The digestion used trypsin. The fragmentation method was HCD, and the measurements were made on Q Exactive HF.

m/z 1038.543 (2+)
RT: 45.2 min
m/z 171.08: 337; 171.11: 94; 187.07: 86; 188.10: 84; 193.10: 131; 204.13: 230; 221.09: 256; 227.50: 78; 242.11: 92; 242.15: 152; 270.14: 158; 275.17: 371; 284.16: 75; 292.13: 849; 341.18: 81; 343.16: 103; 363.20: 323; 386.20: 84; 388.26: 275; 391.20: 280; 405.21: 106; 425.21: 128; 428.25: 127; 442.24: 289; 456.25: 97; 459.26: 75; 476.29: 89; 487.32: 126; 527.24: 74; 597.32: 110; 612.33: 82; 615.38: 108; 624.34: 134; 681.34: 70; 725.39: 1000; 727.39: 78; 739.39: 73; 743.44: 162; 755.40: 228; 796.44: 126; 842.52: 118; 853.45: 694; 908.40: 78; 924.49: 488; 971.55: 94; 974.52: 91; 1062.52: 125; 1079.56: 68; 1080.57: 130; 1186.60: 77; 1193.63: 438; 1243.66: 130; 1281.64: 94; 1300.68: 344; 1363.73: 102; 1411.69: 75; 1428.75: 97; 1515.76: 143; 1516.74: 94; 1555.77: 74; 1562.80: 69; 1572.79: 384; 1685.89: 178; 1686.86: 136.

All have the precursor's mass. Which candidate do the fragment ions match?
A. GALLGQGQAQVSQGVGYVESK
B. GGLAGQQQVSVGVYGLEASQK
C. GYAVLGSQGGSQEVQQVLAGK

Best fit: C
How many b and y ions does each candidate match? 5 for A, 1 for B and 17 for C.

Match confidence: secure
Peak identities: 204.13 is y2, 275.17 is y3, 388.26 is y4, 487.32 is y5, 615.38 is y6, 743.44 is y7, 842.52 is y8, 971.55 is y9, 1243.66 is y12, 1300.68 is y13, 1428.75 is y14, 1515.76 is y15, 1572.79 is y16, 1685.89 is y17, 221.09 is b2, 292.13 is b3, 391.20 is b4, 1555.77 is y16-17, 193.10 is a2, 363.20 is a4, 242.15 is internal LAG